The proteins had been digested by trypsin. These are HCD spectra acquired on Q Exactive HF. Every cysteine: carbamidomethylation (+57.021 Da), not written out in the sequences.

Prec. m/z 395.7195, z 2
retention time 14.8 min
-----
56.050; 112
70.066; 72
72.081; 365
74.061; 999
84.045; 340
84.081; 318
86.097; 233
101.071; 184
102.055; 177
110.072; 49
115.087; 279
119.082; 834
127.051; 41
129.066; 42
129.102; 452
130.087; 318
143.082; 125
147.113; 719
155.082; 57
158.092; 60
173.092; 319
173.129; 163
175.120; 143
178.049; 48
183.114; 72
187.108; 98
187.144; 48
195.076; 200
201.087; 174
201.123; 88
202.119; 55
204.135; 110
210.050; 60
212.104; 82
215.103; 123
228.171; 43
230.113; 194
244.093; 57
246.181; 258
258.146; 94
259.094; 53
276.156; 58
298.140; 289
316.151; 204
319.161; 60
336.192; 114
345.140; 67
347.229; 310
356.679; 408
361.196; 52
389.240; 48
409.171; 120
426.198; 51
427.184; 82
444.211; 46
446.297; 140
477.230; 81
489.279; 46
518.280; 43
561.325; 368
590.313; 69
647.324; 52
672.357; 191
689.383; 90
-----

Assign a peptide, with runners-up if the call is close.
TQDVTVK [0.99]

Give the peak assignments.
imm V (72.081), a1 (74.061), imm Q-NH3 (84.045), imm K-NH3 (84.081), imm Q (101.071), y1-H2O (129.102), y1-NH3 (130.087), y1 (147.113), a2 (202.119), b2-H2O (212.104), y2-H2O (228.171), b2 (230.113), y2 (246.181), int. DVT-H2O (298.140), int. DVT (316.151), y6-H2O(2+) (336.192), b3 (345.140), y3 (347.229), b4-H2O (426.198), b4-NH3 (427.184), b4 (444.211), y4 (446.297), y5 (561.325), y6-NH3 (672.357), y6 (689.383)